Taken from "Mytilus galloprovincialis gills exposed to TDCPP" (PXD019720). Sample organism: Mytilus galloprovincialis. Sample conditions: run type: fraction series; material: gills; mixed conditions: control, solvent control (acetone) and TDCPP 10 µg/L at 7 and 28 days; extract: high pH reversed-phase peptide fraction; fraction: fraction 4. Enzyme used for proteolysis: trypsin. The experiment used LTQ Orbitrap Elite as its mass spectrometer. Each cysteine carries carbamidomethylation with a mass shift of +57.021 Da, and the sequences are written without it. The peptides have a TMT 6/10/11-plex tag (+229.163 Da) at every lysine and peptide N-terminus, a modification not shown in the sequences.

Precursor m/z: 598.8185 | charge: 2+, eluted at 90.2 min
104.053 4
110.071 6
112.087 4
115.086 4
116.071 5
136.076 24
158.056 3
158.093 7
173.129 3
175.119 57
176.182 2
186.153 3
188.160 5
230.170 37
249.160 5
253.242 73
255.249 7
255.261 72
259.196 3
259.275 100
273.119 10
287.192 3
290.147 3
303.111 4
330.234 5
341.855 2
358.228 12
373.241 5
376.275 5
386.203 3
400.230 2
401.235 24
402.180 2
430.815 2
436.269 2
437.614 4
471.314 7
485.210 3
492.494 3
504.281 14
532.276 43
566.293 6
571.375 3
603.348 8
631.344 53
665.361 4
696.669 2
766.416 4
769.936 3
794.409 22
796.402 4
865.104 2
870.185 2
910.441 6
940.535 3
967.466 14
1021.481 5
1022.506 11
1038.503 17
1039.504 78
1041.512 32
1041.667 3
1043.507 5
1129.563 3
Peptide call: GNMVYLDR (confidence 0.99)
Modifications: only the fixed ones; Chemical formula: C49[13C]4H86N13[15N]O15S; Calculated mass: 1195.6222 Da; Mass error: +0.2 ppm; Explained intensity: 40%
Peak identities:
- 104.053: immonium M
- 112.087: immonium R-NH3
- 136.076: immonium Y
- 158.093: y1-NH3
- 175.119: y1
- 230.170: tag ion
- 259.196: a1
- 273.119: y2-NH3
- 287.192: b1
- 290.147: y2
- 373.241: a2
- 386.203: y3-NH3
- 401.235: b2
- 504.281: a3
- 532.276: b3
- 566.293: y4
- 603.348: a4
- 631.344: b4
- 665.361: y5
- 766.416: a5
- 794.409: b5
- 796.402: y6
- 910.441: y7